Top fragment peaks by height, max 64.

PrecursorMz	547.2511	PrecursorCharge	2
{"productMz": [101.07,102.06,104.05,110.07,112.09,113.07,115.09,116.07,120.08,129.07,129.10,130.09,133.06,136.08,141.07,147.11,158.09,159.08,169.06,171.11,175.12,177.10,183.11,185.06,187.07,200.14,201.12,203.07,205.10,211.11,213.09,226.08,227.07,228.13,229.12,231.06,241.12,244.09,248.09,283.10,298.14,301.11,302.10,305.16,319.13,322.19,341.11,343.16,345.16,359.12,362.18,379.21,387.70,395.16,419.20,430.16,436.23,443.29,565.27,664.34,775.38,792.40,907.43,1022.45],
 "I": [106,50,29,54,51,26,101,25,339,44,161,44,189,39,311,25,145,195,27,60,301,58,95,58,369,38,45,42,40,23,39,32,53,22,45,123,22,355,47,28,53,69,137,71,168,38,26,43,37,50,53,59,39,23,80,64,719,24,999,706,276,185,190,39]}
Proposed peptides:
  ADDQVEGGFR: 0.99
Elemental formula: C45H68N14O18; Precursor error: +3.7 ppm; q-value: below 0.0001; Protein match: V-type ATP synthase subunit E (atpE, A0A0B7GQ60); Position in protein: 156-165; Observed mass: 1092.488 Da
Peak annotations: 101.07 -> imm Q, 102.06 -> imm E, 112.09 -> imm R-17, 120.08 -> imm F, 158.09 -> y1-17, 159.08 -> a2, 169.06 -> b2-18, 175.12 -> y1, 177.10 -> internal GF-28, 187.07 -> b2, 200.14 -> internal QV-28, 201.12 -> internal VE-28, 203.07 -> internal DD-28, 205.10 -> internal GF, 211.11 -> internal VE-18, 228.13 -> internal QV, 229.12 -> internal VE, 231.06 -> internal DD, 244.09 -> internal DQ, 302.10 -> b3, 305.16 -> y2-17, 322.19 -> y2, 343.16 -> internal DQV, 359.12 -> internal DDQ, 362.18 -> y3-17, 379.21 -> y3, 387.70 -> y7-18^2+, 419.20 -> y4-17, 430.16 -> b4, 436.23 -> y4, 565.27 -> y5, 664.34 -> y6, 775.38 -> y7-17, 792.40 -> y7, 907.43 -> y8, 1022.45 -> y9

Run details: The sample: material: cell pellet. Protease used: trypsin. The measurements were made on Q Exactive.